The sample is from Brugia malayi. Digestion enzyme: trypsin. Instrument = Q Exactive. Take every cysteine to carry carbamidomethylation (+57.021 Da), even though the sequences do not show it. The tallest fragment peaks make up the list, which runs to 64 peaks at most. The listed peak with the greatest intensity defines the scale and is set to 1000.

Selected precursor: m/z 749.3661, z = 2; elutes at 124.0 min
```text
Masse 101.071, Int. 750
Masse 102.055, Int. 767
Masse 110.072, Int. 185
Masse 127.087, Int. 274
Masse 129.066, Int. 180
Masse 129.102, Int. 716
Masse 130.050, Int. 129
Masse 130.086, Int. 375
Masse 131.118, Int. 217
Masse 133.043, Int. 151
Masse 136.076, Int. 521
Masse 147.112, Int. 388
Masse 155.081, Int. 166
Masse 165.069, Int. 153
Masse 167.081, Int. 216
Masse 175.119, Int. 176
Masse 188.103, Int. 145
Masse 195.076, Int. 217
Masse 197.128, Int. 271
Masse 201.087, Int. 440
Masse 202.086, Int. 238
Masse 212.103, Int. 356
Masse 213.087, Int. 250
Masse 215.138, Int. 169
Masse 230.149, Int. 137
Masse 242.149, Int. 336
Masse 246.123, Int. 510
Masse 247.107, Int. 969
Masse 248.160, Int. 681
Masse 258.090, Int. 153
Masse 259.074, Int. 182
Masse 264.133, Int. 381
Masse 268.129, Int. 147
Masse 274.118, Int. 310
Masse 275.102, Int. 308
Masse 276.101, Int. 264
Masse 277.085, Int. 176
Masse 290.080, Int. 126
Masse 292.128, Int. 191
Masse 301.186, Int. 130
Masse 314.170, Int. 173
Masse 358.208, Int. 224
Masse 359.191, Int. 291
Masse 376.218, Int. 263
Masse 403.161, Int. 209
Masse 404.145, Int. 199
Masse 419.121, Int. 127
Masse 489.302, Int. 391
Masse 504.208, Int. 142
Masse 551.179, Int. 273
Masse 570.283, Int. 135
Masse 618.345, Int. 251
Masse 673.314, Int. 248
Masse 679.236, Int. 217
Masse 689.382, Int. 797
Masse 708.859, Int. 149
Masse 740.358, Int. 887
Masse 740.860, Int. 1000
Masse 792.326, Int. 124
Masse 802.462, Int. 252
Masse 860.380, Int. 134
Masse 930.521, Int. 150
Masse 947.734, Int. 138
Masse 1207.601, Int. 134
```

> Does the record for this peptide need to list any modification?
Yes, report oxidation on M4.

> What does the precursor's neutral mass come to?
The m/z less the proton mass (1.00728), all multiplied by 2, is 1496.718 Da.

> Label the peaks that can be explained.
147.112 is y_1, 248.160 is y_2, 376.218 is y_3, 489.302 is y_4, 618.345 is y_5, 689.382 is y_6, 802.462 is y_7, 930.521 is y_8, 292.128 is b_2, 129.102 is y_1-18, 130.086 is y_1-17, 230.149 is y_2-18, 358.208 is y_3-18, 359.191 is y_3-17, 274.118 is b_2-18, 275.102 is b_2-17, 403.161 is b_3-18, 404.145 is b_3-17, 504.208 is b_4-64, 551.179 is b_4-17, 679.236 is b_5-17, 792.326 is b_6-17, 101.071 is a_1, 264.133 is a_2, 740.358 is parent-18^2, 201.087 is internal AE, 242.149 is internal QI, 259.074 is internal EM(+15.99)-18, 276.101 is internal M(+15.99)Q, 277.085 is internal EM(+15.99), 314.170 is internal IAE, 102.055 is imm. E, 136.076 is imm. Y, 740.860 is parent-18^2+i

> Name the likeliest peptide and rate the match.
  QYEM(+15.99)QIAELQTK (confidence 99%)

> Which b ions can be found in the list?
b2.

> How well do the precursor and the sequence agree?
Calculated m/z 749.3663 implies an error of -0.3 ppm.

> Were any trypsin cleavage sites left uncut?
No site was missed.

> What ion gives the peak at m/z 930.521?
The ion at m/z 930.521 is y_8, corresponding to the last 8 residues (QIAELQTK), charge 1+.